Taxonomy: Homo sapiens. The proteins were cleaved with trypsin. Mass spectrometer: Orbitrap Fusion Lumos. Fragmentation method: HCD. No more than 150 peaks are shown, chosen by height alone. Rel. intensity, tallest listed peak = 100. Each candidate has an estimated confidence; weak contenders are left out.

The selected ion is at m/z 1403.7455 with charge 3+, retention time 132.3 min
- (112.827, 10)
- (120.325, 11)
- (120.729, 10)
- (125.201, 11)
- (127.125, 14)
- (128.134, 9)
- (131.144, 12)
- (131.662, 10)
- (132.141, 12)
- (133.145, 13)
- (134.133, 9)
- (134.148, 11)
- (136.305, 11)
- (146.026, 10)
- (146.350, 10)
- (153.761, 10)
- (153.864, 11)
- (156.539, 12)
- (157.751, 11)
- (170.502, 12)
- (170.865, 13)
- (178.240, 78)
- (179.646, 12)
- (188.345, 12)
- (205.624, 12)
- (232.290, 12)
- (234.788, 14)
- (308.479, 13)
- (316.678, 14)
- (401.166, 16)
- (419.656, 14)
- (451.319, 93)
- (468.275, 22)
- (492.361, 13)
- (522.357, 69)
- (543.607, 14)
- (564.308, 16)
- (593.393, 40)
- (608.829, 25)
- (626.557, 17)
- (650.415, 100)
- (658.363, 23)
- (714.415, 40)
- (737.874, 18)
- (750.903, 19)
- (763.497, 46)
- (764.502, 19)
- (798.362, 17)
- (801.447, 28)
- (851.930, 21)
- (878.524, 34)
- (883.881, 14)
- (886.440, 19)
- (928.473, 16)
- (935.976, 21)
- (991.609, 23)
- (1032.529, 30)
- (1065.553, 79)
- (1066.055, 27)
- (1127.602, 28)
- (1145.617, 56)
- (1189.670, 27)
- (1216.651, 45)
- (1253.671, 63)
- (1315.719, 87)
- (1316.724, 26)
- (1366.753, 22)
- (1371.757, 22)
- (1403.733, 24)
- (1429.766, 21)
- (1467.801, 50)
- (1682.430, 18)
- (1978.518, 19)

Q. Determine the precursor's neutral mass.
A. Computed: 4208.215 Da. Method: (m/z − 1.00728) × 3.

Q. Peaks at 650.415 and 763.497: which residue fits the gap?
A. Between the peaks lies a gap of 113.082, matching leucine or isoleucine (L/I), for which the residue mass is 113.084.

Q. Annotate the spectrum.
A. y1 = 451.319 | y2 = 522.357 | y3 = 593.393 | y4 = 650.415 | y5 = 763.497 | y6 = 878.524 | y7 = 991.609 | y9 = 1253.671 | y10 = 1366.753 | y11 = 1467.801 | b1 = 468.275 | b3 = 714.415 | b4 = 801.447 | b7 = 1032.529 | b8 = 1145.617 | b9 = 1216.651 | b10 = 1315.719 | b11 = 1429.766 | y9-CH4SO = 1189.670 | b8-H2O = 1127.602 | prec^3 = 1403.733 | int(AEEA) = 401.166 | tag reporter = 127.125 | tag reporter = 128.134 | tag reporter = 131.144 | tag reporter = 132.141 | tag reporter = 133.145 | tag reporter = 134.148 | y5 isotope = 764.502 | b10 isotope = 1316.724

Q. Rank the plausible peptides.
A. (tmtpro)-YFVSSGSIAVNADSSVQLLAEEAVTLDM(ox)LDLGAAK(tmtpro) (very high, 99%)

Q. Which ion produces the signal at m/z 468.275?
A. The peak at m/z 468.275 belongs to b1, i.e. the first residue (Y), charge 1+.